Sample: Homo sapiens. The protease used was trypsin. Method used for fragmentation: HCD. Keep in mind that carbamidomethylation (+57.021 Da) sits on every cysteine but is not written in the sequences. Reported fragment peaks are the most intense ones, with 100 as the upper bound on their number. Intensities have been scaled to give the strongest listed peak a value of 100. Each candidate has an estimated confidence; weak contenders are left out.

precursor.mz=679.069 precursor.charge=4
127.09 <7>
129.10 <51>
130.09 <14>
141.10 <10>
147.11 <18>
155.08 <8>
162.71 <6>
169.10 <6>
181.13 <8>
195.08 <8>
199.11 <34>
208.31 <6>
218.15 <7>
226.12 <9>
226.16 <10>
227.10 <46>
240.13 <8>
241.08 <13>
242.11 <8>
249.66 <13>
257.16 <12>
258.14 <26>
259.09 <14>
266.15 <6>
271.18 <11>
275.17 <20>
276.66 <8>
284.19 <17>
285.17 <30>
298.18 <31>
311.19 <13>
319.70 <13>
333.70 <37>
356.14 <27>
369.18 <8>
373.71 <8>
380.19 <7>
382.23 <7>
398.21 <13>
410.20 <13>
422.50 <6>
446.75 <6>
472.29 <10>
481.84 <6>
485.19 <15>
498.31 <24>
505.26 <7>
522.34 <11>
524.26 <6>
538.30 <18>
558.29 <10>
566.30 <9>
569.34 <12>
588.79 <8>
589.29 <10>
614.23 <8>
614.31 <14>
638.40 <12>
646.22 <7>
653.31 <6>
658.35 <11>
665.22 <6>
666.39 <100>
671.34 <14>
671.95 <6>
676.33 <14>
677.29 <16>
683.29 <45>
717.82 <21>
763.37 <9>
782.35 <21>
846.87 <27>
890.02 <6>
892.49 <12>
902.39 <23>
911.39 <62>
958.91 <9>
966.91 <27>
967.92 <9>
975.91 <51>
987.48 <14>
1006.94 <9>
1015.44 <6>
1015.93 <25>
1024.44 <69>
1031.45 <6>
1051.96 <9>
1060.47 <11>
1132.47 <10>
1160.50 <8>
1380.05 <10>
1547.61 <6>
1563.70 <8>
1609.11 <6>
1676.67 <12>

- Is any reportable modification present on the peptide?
  No, nothing to report.

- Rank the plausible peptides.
  KKSGPPAPEEEEEEERQSGNTEQK
Posterior probability: 99%

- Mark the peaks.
  y1 = 147.11, y2 = 275.17, y4 = 505.26, y6 = 676.33, y7 = 763.37, y9^2 = 524.26, y10^2 = 588.79, y11^2 = 653.31, y12^2 = 717.82, y13 = 1563.70, y13^2 = 782.35, y14^2 = 846.87, y15^2 = 911.39, y16^2 = 975.91, y17^2 = 1024.44, y17^3 = 683.29, b2^2 = 129.10, b5 = 498.31, b5^2 = 249.66, b6^2 = 298.18, b7 = 666.39, b7^2 = 333.70, b8^2 = 382.23, b9 = 892.49, b9^2 = 446.75, y1-NH3 = 130.09, y2-H2O = 257.16, y2-NH3 = 258.14, y15-H2O^2 = 902.39, y16-H2O^2 = 966.91, y17-H2O^2 = 1015.44, y17-NH3^2 = 1015.93, b8-NH3^2 = 373.71, a7 = 638.40, int GP-CO = 127.09, int PA-CO = 141.10, int GP = 155.08, int PA = 169.10, int PE-CO = 199.11, int PE = 227.10, int EE-H2O = 241.08, int SGP = 242.11, int EE = 259.09, int PPA = 266.15, int PEE = 356.14, int PEEE = 485.19, int PEEEE = 614.23, y10^2 isotope = 589.29

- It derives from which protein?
  Sister chromatid cohesion protein PDS5 homolog B (PDS5B, Q9NTI5), residues 1317 to 1340.